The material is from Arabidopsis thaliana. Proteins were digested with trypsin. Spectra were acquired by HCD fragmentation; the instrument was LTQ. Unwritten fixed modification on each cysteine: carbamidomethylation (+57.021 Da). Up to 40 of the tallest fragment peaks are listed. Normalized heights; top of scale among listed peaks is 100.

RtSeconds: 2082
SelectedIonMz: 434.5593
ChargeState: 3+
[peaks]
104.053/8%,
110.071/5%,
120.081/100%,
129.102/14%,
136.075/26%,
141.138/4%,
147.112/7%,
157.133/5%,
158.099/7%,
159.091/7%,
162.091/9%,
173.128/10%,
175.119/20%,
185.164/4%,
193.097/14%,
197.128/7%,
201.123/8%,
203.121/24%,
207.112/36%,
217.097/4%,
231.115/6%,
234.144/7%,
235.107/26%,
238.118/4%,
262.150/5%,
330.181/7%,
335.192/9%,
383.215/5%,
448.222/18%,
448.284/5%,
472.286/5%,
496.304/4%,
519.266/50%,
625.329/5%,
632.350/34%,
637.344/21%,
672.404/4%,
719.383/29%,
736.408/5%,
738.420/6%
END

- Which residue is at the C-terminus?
  K (lysine).

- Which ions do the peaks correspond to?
  147.11 -> y1, 234.14 -> y2, 335.19 -> y3, 235.11 -> b2, 129.10 -> y1-H2O, 217.10 -> b2-H2O, 207.11 -> a2, 136.08 -> immonium Y

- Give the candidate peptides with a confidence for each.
  AYVEDYLITSK [99%]

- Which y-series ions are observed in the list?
  y1, y2 and y3.

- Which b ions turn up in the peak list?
  b2.

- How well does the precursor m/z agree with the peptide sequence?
  A theoretical m/z of 434.5590 puts the error at +0.8 ppm.